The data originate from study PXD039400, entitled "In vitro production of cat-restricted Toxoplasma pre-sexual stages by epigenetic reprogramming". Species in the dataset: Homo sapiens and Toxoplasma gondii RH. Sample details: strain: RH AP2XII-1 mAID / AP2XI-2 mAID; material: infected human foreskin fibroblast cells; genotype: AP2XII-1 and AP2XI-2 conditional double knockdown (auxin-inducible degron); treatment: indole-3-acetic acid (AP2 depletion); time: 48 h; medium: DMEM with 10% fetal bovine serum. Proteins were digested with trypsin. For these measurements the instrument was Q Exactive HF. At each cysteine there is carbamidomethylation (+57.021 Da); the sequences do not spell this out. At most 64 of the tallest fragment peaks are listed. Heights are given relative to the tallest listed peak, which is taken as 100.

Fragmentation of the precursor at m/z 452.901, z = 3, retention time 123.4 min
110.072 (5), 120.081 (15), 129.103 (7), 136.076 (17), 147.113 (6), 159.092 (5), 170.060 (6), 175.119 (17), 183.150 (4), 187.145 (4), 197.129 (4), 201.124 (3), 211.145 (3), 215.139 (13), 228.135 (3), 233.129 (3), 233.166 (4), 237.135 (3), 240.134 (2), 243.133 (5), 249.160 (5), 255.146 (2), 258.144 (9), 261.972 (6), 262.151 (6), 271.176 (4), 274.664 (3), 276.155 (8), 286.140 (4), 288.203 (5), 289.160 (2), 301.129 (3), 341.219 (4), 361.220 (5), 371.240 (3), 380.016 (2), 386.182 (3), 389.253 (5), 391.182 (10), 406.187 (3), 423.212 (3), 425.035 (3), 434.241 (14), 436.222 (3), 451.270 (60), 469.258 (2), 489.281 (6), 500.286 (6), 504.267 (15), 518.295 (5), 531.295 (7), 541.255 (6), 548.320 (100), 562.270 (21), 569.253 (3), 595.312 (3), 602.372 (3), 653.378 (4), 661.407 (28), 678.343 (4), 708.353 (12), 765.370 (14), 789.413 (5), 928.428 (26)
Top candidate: KFIEMGFIDEK
Posterior probability: 99%
PTMs: none | Molecular formula: C63H97N13O18S | Theoretical neutral mass: 1355.6795 Da | Share of listed intensity explained: 18% | Cleavages seen: 7 of 10 | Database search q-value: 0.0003 | Protein: Prolyl endopeptidase FAP (FAP, Q12884) | Protein positions: 606-616 | Protein's organism: Homo sapiens | Measured neutral mass: 1355.681 Da | Residues whose order the peaks leave open: K1-I3, G6-F7
Peak labels: immonium F 120.08, y4 504.27, y6 708.35, y3 391.18, y2-H2O 258.14, y2 276.16, y1-H2O 129.10, b4-H2O 500.29, y1 147.11, b4 518.30, b3 389.25, b3-H2O 371.24